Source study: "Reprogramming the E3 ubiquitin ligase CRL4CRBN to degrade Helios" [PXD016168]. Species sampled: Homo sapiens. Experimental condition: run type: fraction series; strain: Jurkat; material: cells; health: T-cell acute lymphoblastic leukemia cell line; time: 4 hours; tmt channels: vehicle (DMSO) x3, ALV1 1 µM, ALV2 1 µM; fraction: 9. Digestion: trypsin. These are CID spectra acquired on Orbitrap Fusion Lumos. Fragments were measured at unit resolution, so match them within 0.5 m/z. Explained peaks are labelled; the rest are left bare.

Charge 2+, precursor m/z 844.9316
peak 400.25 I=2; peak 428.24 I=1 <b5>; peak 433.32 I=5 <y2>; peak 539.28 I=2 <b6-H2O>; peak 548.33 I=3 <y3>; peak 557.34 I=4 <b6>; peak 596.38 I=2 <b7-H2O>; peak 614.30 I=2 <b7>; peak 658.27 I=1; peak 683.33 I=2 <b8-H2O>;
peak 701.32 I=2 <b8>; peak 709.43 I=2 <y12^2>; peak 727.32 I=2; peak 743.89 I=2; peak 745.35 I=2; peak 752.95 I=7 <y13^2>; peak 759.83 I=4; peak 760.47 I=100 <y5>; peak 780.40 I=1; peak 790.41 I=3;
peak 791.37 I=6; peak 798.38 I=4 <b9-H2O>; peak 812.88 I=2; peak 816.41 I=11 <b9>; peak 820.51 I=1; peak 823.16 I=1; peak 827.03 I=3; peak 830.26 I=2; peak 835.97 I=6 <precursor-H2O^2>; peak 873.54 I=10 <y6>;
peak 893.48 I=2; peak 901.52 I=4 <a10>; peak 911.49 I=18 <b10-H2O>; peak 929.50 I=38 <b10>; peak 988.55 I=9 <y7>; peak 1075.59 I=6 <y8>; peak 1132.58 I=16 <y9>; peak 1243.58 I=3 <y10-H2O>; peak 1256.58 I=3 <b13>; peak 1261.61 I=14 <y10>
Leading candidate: LASGVEGSDIPDDGK(+229.16)
Assignment confidence: 99%
Alternatives: none close
PTMs: a TMT 6/10/11-plex tag on K15; Calculated mass: 1687.8467 Da; Precursor mass error: +1.1 ppm; Explained intensity: 89%; Backbone bonds with an ion: 10 of 14; Protein: Serine/threonine-protein kinase OSR1 (OXSR1, O95747); Residues: 503-517; Taxon: Homo sapiens; Order not shown by the fragments: L1-A2, G4-V5, P11-D12, G14-K15